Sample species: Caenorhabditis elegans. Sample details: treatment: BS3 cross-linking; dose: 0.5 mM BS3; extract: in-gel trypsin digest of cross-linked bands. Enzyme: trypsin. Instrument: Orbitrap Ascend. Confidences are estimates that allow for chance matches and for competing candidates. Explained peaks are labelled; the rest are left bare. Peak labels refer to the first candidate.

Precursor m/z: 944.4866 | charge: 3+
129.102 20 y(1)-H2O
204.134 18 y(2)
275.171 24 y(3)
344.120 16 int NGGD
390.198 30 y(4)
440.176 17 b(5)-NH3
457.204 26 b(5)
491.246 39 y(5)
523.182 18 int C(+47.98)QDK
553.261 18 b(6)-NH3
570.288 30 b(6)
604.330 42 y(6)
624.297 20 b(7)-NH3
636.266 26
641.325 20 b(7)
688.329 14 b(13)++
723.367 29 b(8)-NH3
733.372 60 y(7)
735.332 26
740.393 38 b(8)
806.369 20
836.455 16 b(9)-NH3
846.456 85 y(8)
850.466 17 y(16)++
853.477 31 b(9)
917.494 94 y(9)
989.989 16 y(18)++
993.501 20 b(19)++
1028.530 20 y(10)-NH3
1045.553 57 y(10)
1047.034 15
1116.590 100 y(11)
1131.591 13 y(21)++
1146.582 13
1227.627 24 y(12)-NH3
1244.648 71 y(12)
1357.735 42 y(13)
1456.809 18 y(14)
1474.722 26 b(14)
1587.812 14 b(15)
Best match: LNGGDIAVLC(+47.98)QDKVLQAQALELTDAGK
Confidence in the match: probable
Formula: C119H203N33O44S; Error: -0.1 ppm; Intensity explained: 92%; Bonds covered: 19 of 26; From protein: Mitotic chromosome and X-chromosome-associated protein mix-1 (mix-1, Q09591); Position in protein: 1186-1212; Measured neutral mass: 2830.438 Da